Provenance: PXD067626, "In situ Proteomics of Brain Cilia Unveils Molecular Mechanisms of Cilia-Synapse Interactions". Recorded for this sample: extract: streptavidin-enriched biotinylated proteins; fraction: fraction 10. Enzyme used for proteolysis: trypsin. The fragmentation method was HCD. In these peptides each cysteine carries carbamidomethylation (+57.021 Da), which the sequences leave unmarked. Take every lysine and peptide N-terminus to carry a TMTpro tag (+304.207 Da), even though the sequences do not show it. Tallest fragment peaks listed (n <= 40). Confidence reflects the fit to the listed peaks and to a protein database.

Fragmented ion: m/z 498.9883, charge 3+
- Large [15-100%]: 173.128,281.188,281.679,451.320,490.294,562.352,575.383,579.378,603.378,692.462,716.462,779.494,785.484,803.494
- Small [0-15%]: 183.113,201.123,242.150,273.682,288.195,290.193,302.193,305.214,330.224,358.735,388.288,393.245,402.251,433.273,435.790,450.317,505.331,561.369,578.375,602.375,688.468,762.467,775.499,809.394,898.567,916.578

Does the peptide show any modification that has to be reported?
None to report.

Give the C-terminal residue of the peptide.
K = lysine.

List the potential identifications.
QGLLSLQK, probability 0.99

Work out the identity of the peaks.
- y1, 451.320
- y2, 579.378
- y2 2+, 290.193
- y3, 692.462
- y4, 779.494
- b1, 433.273
- b2, 490.294
- b3, 603.378
- b4, 716.462
- b5, 803.494
- b6, 916.578
- y2-H2O, 561.369
- y2-NH3, 562.352
- y2-NH3 2+, 281.679
- y4-NH3, 762.467
- b5-H2O, 785.484
- b6-H2O, 898.567
- a3, 575.383
- a4, 688.468
- a5, 775.499
- internal LS-CO, 173.128
- internal LS-H2O, 183.113
- internal LS, 201.123
- internal LQ, 242.150
- whole tag, 305.214

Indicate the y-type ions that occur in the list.
y1, y2, y3 and y4.

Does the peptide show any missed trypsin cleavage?
No site was missed.

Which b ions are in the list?
b1, b2, b3, b4, b5 and b6.